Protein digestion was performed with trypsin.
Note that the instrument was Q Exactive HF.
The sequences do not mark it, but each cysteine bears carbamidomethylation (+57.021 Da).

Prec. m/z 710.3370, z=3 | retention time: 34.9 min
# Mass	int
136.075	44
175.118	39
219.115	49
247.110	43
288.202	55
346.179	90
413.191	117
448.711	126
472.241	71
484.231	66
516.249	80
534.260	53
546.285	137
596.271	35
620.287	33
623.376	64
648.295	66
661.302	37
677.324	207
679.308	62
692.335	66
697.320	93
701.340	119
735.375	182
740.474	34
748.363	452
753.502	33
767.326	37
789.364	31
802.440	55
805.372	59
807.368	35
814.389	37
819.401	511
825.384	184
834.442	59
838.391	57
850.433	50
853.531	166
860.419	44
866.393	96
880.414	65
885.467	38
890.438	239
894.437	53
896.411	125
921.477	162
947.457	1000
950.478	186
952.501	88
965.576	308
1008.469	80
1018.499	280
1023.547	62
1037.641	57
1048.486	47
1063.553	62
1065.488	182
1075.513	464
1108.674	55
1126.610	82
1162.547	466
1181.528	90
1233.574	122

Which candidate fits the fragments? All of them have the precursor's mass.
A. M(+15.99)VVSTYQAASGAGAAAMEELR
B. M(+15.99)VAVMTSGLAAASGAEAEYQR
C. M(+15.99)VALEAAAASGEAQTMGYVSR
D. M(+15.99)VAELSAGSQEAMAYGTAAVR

A, M(+15.99)VVSTYQAASGAGAAAMEELR.

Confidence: 0.99
Assigned peaks:
ion	m/z
y9	947.457
y7	819.401
y12	1162.547
y11	1075.513
y6	748.363
y10	1018.499
y8	890.438
y5	677.324
b7	825.384
y4	546.285
b8	896.411
y13	1233.574
b6	697.320
b3	346.179
b5-H2O	516.249
b6-H2O	679.308
y2	288.202
b5	534.260
a2	219.115
Imm-Y	136.075
b2	247.110
y1	175.118
b7-H2O	807.368
y16-H2O 2+	789.364